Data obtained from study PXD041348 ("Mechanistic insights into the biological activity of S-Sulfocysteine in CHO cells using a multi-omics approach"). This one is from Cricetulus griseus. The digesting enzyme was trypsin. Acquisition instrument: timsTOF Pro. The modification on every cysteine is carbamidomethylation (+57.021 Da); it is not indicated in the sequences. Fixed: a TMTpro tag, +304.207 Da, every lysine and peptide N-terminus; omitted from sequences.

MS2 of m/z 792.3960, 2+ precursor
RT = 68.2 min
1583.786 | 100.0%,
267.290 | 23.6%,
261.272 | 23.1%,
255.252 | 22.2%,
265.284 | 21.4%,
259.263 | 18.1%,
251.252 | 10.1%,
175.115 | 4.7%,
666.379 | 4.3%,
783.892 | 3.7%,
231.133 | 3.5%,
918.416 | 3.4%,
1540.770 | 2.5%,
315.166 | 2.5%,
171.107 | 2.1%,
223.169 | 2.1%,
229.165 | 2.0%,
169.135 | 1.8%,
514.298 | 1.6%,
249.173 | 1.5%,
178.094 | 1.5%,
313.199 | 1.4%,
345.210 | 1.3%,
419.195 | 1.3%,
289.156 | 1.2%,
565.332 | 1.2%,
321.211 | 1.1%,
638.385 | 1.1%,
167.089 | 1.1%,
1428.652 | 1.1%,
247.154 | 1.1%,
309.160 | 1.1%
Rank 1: PYTPVTSDEDR [fair]
Matched peaks:
1583.786 | 100.0% (precursor),
267.290 | 23.6% (n/a),
261.272 | 23.1% (n/a),
255.252 | 22.2% (n/a),
265.284 | 21.4% (n/a),
259.263 | 18.1% (n/a),
251.252 | 10.1% (n/a),
175.115 | 4.7% (n/a),
666.379 | 4.3% (b3),
783.892 | 3.7% (precursor-NH3^2),
231.133 | 3.5% (n/a),
918.416 | 3.4% (y8),
1540.770 | 2.5% (n/a),
315.166 | 2.5% (n/a),
171.107 | 2.1% (n/a),
223.169 | 2.1% (n/a),
229.165 | 2.0% (n/a),
169.135 | 1.8% (n/a),
514.298 | 1.6% (n/a),
249.173 | 1.5% (n/a),
178.094 | 1.5% (n/a),
313.199 | 1.4% (n/a),
345.210 | 1.3% (n/a),
419.195 | 1.3% (y3),
289.156 | 1.2% (n/a),
565.332 | 1.2% (b2),
321.211 | 1.1% (n/a),
638.385 | 1.1% (a3),
167.089 | 1.1% (n/a),
1428.652 | 1.1% (n/a),
247.154 | 1.1% (n/a),
309.160 | 1.1% (n/a)